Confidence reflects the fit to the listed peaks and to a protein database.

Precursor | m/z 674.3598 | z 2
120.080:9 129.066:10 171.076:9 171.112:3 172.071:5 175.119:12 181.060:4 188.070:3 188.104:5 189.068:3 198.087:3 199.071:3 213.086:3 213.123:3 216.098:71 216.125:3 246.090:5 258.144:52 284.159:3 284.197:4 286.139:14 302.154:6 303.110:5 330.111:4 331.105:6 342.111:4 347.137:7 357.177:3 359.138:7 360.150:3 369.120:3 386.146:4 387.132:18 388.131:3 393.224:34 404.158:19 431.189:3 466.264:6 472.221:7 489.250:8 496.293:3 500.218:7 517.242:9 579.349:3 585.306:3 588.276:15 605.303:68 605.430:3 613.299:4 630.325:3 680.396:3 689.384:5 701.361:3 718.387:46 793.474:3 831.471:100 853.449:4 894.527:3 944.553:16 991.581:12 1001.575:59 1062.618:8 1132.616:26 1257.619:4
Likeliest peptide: TNMGIIIPDFAR (prob. 0.99)
Modified residues: none
Chemical formula: C60H98N16O17S
Theoretical neutral mass: 1346.7017 Da
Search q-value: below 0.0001
Source protein: Apolipoprotein B-100 (APOB, P04114)
Taxon: Homo sapiens
Termini: one end was not made by the enzyme
Order taken from the database: T1-N2, P8-D9, F10-A11
Annotated peaks: 120.080 [immonium F], 171.112 [GI internal], 175.119 [y1], 188.104 [a2], 189.068 [MG internal], 198.087 [b2-H2O], 199.071 [b2-NH3], 213.086 [PD internal], 216.098 [b2], 246.090 [NM internal], 284.197 [GII internal], 302.154 [MGI internal], 303.110 [NMG internal], 330.111 [b3-NH3], 347.137 [b3], 386.146 [b4-H2O], 387.132 [b4-NH3], 393.224 [y3], 404.158 [b4], 431.189 [PDFA internal], 489.250 [a5], 500.218 [b5-NH3], 517.242 [b5], 588.276 [y5-NH3], 605.303 [y5], 613.299 [b6-NH3], 630.325 [b6], 701.361 [y6-NH3], 718.387 [y6], 831.471 [y7], 944.553 [y8], 1001.575 [y9], 1132.616 [y10]

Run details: The biological material was derived from Homo sapiens. Sample details: material: L-PRF conditioned medium; extract: conditioned medium, 3 kDa ultrafiltration. Peptides were generated by digestion with trypsin. Instrument: LTQ Orbitrap Elite, HCD.